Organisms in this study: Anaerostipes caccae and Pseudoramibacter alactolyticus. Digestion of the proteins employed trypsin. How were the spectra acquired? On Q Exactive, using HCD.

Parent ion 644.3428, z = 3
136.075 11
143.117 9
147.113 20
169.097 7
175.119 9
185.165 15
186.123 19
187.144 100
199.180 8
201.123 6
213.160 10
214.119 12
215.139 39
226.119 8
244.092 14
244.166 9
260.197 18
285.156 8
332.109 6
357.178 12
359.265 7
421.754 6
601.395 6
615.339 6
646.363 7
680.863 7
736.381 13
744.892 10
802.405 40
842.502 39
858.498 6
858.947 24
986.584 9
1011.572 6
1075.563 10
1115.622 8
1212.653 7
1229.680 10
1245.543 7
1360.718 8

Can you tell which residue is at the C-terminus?
K (lysine).

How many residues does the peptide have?
Residues: 16.

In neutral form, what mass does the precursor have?
From (m/z − 1.00728) × 3 we get 1930.007 Da.

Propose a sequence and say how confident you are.
TLIDQMNEEQKELVLK, probability 99%

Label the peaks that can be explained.
y1 (147.113), int. LV-CO (185.165), a2 (187.144), int. LV (213.160), b2 (215.139), int. DQ (244.092), y2 (260.197), int. IDQ (357.178), y3 (359.265), y5 (601.395), y10++ (615.339), y11++ (680.863), y12-NH3++ (736.381), y12++ (744.892), y13++ (802.405), y14++ (858.947), y8 (986.584), y10-NH3 (1212.653), y10 (1229.680), y11 (1360.718)

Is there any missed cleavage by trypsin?
No cut occurred after K11, so the count is 1.

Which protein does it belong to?
Heme-degrading domain-containing protein (ANACAC_01618, B0MDH5, Anaerostipes caccae), residues 6 to 21.